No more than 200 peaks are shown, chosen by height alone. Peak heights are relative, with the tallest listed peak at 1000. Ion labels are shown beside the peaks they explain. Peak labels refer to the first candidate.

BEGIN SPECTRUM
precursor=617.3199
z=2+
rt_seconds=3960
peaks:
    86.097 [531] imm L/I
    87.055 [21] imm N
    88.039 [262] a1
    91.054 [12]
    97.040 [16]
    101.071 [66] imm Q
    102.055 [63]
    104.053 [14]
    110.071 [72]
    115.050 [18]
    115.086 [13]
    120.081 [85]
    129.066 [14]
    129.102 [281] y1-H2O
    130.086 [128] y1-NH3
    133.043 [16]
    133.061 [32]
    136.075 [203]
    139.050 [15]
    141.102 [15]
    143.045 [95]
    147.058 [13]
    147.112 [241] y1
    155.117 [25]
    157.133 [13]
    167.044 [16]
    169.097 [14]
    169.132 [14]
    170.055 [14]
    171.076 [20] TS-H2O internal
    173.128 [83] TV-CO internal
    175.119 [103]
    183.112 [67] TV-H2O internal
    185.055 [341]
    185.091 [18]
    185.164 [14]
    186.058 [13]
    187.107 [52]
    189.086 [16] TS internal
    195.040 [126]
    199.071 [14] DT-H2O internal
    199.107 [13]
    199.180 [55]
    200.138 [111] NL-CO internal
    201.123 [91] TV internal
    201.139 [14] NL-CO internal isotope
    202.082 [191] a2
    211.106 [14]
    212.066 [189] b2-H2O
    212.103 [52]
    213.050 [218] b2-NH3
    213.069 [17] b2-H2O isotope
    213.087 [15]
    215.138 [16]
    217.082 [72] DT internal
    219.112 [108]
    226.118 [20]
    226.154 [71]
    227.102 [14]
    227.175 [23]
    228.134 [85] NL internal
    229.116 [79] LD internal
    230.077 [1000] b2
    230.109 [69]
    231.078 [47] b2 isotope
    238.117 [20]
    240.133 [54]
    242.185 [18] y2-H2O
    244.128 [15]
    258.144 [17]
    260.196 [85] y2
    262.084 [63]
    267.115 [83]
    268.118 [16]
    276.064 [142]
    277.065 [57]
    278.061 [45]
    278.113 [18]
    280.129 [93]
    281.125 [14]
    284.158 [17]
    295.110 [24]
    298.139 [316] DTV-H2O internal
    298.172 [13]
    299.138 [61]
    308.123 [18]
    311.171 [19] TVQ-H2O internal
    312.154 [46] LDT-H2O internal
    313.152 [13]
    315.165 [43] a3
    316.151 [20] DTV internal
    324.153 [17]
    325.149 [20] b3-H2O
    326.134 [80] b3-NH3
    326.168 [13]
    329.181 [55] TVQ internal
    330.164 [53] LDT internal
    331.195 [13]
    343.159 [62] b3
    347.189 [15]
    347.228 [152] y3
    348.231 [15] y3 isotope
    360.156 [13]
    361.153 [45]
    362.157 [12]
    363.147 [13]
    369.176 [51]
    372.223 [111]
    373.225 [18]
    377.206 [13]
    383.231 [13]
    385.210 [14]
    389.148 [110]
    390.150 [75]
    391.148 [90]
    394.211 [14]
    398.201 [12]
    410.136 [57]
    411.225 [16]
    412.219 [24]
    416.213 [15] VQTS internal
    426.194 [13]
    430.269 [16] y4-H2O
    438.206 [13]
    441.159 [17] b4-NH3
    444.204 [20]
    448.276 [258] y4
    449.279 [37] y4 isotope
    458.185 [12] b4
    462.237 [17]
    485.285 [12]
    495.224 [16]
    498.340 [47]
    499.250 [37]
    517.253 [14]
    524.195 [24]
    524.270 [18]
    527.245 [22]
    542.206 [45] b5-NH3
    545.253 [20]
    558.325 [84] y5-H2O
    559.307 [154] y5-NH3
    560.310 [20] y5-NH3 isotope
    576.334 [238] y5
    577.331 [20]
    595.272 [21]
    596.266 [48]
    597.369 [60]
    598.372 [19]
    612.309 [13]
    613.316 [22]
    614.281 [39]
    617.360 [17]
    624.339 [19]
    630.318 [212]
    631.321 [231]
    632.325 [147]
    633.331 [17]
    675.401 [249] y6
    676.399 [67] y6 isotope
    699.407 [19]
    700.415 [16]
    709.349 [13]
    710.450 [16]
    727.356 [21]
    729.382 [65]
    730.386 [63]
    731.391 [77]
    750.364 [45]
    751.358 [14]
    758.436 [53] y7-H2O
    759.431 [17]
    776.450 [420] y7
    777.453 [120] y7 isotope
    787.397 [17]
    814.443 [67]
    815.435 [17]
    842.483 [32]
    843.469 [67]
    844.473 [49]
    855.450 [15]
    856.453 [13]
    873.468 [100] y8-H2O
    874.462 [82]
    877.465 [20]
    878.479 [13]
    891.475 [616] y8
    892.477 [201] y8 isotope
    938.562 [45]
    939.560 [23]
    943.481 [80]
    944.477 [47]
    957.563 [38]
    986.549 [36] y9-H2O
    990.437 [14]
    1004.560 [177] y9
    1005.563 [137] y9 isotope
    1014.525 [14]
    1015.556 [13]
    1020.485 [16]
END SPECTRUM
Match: DNLDTVQTSLK
Est. probability: 0.99
Modified residues: none
Molecular formula: C51H88N14O21
Matched intensity: 58%
Protein match: EIF3M (MEDL_783, A0A8S3PUC6)
Residues: 304-314
Precursor neutral mass: 1232.625 Da

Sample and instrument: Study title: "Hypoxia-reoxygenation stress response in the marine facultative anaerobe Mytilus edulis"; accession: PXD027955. The biological material was derived from Mytilus edulis. Sample conditions: material: digestive gland mitochondria; extract: phosphoprotein enrichment; treatment: hypoxia-reoxygenation (10 min anoxia, 15 min reoxygenation). The enzyme used for digestion was trypsin. Data were collected on Q Exactive.